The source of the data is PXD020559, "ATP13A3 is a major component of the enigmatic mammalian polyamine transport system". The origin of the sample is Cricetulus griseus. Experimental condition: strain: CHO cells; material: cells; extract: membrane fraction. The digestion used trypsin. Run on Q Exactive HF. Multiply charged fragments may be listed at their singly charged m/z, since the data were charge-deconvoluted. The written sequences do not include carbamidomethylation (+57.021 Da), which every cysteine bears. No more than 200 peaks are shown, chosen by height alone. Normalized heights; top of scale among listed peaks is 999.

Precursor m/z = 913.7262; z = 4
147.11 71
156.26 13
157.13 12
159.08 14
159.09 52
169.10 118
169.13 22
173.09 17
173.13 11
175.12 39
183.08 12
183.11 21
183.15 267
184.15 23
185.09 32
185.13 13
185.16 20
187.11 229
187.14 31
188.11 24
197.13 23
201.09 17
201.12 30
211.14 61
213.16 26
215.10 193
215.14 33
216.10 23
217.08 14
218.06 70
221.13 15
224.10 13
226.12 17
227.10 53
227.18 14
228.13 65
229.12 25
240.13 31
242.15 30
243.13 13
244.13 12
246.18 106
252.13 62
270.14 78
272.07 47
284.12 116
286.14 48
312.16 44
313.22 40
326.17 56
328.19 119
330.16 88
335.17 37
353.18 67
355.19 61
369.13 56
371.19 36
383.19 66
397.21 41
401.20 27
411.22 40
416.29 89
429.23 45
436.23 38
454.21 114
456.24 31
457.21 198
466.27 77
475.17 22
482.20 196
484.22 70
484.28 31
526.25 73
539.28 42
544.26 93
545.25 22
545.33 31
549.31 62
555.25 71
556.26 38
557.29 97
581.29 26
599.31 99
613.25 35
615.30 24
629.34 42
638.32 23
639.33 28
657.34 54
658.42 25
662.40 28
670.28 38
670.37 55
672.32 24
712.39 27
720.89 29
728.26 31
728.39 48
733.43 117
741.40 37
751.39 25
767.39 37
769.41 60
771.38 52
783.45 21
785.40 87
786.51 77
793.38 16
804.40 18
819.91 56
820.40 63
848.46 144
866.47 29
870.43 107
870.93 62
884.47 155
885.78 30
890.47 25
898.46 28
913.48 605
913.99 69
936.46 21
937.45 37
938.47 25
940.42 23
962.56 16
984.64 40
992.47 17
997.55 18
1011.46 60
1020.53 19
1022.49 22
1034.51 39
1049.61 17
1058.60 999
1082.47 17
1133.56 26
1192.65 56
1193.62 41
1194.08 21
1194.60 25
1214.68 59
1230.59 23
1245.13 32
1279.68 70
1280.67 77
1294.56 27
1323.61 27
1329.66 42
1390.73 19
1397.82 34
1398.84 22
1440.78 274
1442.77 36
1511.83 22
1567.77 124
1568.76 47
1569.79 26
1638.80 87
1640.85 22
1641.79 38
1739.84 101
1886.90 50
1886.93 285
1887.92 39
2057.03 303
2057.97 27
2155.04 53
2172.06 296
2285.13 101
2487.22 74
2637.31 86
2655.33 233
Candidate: DVITDIAGVIPATTIDGIFTACQSGSFDKLEAVVK
Match confidence: 0.99
PTMs: only the fixed ones | Calculated monoisotopic mass: 3650.8753 Da | Bonds covered: 27 of 34 | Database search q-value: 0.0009 | Residues whose order the peaks leave open: D1-V2, P11-A12, G17-I18, C22-Q23, G25-D28
Peak identities: 147.11 [y1], 173.13 [y3^2], 187.11 [a2], 188.11 [a2+i], 215.10 [b2], 216.10 [b2+i], 228.13 [internal AGV], 242.15 [internal IAG], 246.18 [y2], 252.13 [internal PAT-H2O], 270.14 [internal PAT], 286.14 [internal IDG], 312.16 [internal ITD-H2O], 328.19 [b3], 330.16 [internal ITD], 371.19 [internal PATT], 401.20 [internal TDIA], 411.22 [b4-H2O], 416.29 [y4], 429.23 [b4], 526.25 [b5-H2O], 544.26 [b5], 545.33 [y5], 639.33 [b6-H2O], 657.34 [b6], 658.42 [y6], 728.39 [b7], 767.39 [b8-H2O], 785.40 [b8], 786.51 [y7], 819.91 [y15^2], 866.47 [b9-H2O], 870.43 [y16^2], 870.93 [y16^2+i], 884.47 [b9], 885.78 [y25^3], 997.55 [b10], 1192.65 [y11], 1193.62 [y22^2], 1279.68 [y12], 1390.73 [y13-NH3], 1567.77 [y14], 1638.80 [y15], 1739.84 [y16], 1886.93 [y17], 1887.92 [y17+i], 2057.03 [y19], 2155.04 [y20-NH3], 2172.06 [y20], 2285.13 [y21], 2487.22 [y23], 2637.31 [y25-H2O], 2655.33 [y25]